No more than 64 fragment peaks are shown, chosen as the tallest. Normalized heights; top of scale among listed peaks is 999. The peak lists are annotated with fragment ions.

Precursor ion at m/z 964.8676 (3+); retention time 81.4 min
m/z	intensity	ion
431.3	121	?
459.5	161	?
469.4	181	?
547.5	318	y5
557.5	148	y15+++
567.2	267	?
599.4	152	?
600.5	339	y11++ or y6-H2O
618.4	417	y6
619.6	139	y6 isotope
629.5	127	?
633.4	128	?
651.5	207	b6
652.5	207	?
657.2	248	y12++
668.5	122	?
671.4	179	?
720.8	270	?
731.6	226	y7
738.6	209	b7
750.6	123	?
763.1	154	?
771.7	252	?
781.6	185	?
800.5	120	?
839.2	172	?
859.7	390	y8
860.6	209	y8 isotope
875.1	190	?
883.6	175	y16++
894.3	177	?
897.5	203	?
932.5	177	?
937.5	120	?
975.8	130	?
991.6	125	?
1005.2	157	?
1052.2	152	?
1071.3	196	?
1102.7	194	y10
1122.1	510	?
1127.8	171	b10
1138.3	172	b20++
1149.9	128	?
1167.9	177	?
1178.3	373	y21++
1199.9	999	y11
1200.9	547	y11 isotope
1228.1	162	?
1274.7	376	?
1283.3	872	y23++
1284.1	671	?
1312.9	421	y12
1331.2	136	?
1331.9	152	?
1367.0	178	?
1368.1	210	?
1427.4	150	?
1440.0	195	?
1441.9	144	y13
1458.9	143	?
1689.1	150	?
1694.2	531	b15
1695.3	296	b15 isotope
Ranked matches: {"TIIPLISQC(cam)TPKVELPQDQLATLTGR": "near certain, 99%"}
Mods: carbamidomethylation on C9
Share of listed intensity explained: 50%
Cleavages seen: 14 of 25
Measured neutral mass: 2891.581 Da
Order not shown by the fragments: T1-I3, P4-L5, Q8-T10, K12-V13, Q17-D18, T22-R26

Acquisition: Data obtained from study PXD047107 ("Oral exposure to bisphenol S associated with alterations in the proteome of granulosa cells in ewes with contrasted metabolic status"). Derived from Ovis aries. Digestion of the proteins employed trypsin. Data were collected on LTQ Orbitrap Velos. Expect fragment mass errors of up to 0.5 m/z.